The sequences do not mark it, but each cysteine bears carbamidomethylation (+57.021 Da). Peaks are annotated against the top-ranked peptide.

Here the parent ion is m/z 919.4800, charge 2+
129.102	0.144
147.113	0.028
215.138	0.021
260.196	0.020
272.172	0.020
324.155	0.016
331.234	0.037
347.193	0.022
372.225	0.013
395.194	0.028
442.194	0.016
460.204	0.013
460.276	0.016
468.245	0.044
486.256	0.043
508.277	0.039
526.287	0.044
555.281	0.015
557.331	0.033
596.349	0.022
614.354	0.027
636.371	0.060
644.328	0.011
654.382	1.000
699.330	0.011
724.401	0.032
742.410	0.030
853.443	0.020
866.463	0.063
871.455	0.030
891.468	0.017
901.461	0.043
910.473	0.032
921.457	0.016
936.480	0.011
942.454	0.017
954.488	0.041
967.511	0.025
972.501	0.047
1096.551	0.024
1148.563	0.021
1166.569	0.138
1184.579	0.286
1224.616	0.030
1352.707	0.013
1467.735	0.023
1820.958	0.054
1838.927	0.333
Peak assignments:
147.11 y1
260.20 y2
331.23 y3
460.28 y4
557.33 y5
654.38 y6
866.46 y8
967.51 y9
1096.55 y10
1224.62 y11
1352.71 y12
1467.74 y13
486.26 b4
614.35 b5
742.41 b6
871.46 b7
972.50 b8
1184.58 b10
129.10 y1-H2O
636.37 y6-H2O
468.25 b4-H2O
724.40 b6-H2O
853.44 b7-H2O
954.49 b8-H2O
1166.57 b10-H2O
215.14 a2
910.47 precursor-H2O++
324.16 internal PPE
372.23 internal KDK
395.19 internal PPEA
508.28 internal PPEAL
Peptide: ELKDKQETPDPPEALK
Probability correct: 0.99
Modifications: none
Molecular formula: C80H132N20O29
Error: -0.8 ppm
Bonds covered: 12 of 15
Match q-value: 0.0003
From protein: Peptidase M16C associated domain-containing protein (LOC100836872, I1IEX5)
Residues: 608-623
Organism: Brachypodium distachyon
Precursor neutral mass: 1836.945 Da
Residues the ladder does not order: E1-K3, P9-D10

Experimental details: Material from Brachypodium distachyon was analysed. Conditions of this sample: material: leaf; health: healthy; extract: co-immunoprecipitation eluate, in-gel trypsin digest. The peptides come from proteins digested with trypsin. The experiment used Q Exactive HF as its mass spectrometer. Fragments with a clear isotope pattern were recalculated as singly charged ions.